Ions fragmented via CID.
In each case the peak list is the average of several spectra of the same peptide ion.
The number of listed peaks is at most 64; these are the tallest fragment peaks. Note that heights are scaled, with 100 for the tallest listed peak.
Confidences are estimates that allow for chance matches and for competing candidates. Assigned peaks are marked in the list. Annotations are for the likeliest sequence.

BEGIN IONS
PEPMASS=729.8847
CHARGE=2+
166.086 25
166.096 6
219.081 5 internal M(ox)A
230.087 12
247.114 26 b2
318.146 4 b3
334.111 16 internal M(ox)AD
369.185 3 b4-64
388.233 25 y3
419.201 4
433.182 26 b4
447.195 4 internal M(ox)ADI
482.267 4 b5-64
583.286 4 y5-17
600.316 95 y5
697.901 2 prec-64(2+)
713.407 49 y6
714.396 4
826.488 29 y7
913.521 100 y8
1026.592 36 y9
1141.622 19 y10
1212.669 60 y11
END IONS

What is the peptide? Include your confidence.
VM(ox)ADISLLPDNVR 0.99